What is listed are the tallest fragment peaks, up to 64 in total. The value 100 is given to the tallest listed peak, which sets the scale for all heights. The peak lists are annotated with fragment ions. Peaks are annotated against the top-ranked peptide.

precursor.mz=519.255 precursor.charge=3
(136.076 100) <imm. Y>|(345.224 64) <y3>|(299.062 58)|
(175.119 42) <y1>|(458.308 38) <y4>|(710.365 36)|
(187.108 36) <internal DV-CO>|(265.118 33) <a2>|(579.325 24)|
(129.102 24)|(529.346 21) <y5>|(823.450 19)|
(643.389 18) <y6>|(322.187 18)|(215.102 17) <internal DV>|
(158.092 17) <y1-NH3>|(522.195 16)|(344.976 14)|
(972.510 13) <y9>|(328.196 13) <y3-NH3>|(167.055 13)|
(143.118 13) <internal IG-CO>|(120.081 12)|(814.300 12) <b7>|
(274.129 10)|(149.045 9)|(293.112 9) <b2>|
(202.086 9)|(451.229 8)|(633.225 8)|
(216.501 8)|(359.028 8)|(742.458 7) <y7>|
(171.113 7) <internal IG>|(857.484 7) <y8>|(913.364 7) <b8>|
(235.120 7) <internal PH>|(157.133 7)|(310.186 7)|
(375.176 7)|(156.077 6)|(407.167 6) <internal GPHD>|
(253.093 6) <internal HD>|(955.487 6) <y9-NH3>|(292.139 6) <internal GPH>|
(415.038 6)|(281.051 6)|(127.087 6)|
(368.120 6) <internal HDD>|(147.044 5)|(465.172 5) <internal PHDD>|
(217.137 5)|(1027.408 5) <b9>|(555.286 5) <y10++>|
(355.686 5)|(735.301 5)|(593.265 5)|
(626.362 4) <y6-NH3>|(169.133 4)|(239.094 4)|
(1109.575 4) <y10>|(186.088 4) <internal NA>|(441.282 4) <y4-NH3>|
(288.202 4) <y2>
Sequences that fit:
- YEGPHDDVNAIGIR (prob. 99%)
Modifications: none
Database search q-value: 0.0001
Measured neutral mass: 1554.743 Da
Peptide ends: one end was not made by the enzyme

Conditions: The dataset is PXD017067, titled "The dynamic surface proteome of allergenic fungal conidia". Conditions of this sample: organism: Alternaria alternata; material: resting conidia. The proteins were cleaved with trypsin. The instrument used was Q Exactive.